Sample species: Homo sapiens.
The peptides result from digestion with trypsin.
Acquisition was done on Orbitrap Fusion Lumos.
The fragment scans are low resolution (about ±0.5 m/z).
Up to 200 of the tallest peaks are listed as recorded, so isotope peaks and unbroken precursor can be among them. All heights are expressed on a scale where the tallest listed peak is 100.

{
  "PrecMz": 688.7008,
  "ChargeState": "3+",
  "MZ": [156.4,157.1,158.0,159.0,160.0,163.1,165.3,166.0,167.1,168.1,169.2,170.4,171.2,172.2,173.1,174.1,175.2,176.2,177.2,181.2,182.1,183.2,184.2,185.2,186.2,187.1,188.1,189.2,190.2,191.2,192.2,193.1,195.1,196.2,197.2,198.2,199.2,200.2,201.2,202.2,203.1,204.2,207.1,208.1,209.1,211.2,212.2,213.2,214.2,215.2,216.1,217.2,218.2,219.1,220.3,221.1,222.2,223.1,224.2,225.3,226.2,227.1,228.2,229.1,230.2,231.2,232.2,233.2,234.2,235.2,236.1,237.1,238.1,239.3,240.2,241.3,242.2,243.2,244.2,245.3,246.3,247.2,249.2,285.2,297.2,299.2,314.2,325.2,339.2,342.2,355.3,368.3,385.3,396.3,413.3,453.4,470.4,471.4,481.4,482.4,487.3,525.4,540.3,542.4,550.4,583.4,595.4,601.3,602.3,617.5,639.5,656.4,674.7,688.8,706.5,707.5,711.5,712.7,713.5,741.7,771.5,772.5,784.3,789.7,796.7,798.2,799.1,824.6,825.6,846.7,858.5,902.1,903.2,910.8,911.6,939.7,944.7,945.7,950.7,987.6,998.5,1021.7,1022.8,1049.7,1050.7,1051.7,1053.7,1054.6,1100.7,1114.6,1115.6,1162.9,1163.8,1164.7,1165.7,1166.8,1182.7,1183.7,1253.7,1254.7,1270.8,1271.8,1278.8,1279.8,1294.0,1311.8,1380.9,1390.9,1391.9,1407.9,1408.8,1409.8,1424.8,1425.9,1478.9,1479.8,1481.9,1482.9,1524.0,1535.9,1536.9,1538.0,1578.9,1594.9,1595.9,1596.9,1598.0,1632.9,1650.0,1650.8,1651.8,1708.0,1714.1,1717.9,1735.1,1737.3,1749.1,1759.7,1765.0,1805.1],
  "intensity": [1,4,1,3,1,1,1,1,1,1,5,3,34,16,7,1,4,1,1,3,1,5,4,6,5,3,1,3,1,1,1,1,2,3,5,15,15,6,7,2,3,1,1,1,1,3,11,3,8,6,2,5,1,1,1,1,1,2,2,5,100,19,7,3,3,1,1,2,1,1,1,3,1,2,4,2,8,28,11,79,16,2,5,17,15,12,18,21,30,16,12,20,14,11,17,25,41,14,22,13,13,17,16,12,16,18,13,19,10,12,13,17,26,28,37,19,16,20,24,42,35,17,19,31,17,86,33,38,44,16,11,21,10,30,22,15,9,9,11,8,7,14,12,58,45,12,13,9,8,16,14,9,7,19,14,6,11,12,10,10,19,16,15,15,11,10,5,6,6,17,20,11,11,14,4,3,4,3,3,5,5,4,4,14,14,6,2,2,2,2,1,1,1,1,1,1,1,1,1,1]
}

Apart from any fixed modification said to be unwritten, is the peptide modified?
No, there is none to report.

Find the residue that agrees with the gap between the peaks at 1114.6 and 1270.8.
gap=156.2; residue=arginine (R); residue mass=156.1

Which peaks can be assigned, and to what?
245.3 is y2, 470.4 is y4, 583.4 is y5, 950.7 is y8, 1049.7 is y9, 525.4 is y9 2+, 1294.0 is y11, 1408.8 is y12, 171.2 is b2, 285.2 is b3, 342.2 is b4, 413.3 is b5, 542.4 is b6, 656.4 is b7, 771.5 is b8, 1114.6 is b11, 1270.8 is b12, 1481.9 is b14, 741.7 is b14 2+, 1594.9 is b15, 798.2 is b15 2+, 846.7 is b16 2+, 910.8 is b17 2+, 355.3 is y3-H2O, 453.4 is y4-NH3, 1390.9 is y12-H2O, 325.2 is b4-NH3, 396.3 is b5-NH3, 314.2 is a4, 385.3 is a5, 471.4 is y4 isotope, 772.5 is b8 isotope, 1050.7 is y9 isotope, 1115.6 is b11 isotope, 1271.8 is b12 isotope, 1391.9 is y12-H2O isotope, 1409.8 is y12 isotope, 1482.9 is b14 isotope, 1595.9 is b15 isotope

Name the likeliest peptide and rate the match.
1. AVNGAENDPFVRPNLPQLL: almost certain

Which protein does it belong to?
Serine/threonine-protein kinase tousled-like 1 (TLK1, Q9UKI8), residues 373 to 391.

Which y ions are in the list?
y2, y4, y5, y8, y9, y11 and y12.

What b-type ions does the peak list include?
b2, b3, b4, b5, b6, b7, b8, b11, b12, b14, b15, b16 and b17.

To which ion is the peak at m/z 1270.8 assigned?
m/z 1270.8 is labelled b12, which refers to the first 12 residues (AVNGAENDPFVR), charge 1+.